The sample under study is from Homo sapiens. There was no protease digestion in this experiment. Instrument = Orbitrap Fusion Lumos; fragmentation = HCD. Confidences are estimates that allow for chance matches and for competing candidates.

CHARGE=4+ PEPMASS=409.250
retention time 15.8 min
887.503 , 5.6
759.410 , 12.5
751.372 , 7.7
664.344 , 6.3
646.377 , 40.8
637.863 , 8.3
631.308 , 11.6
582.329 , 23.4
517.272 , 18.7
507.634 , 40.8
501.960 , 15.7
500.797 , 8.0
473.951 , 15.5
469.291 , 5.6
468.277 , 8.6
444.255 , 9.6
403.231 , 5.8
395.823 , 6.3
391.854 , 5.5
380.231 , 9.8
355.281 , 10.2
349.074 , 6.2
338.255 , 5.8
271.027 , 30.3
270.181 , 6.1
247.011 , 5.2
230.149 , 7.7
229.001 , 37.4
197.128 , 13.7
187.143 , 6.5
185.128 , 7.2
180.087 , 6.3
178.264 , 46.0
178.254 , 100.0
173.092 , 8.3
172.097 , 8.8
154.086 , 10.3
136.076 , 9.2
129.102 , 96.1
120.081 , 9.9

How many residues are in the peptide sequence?
The peptide is 13 residues long.

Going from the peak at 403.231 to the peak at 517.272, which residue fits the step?
gap=114.041; residue=asparagine (N); residue mass=114.043

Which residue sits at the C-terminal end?
Aspartate, written D.

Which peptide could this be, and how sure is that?
LTKKYLKKNNLRD (99%)

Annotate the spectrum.
136.076: Imm-Y, 187.143: a(2), 197.128: b(2)-H2O, 403.231: y(3), 444.255: y(7)^2+, 473.951: y(11)^3+, 500.797: y(8)^2+, 507.634: y(12)^3+, 517.272: y(4), 582.329: y(9)^2+, 631.308: y(5), 637.863: y(10)-NH3^2+, 646.377: y(10)^2+, 759.410: y(6), 887.503: y(7)

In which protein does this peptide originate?
Large ribosomal subunit protein eL22 (RPL22, P35268), residues 86 to 98 (not unique: other genes encoding it, 1).

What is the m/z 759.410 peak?
That peak, m/z 759.410, is y(6): the last 6 residues (KNNLRD), charge 1+.

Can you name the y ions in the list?
y3, y4, y5, y6, y7, y8, y9, y10, y11 and y12.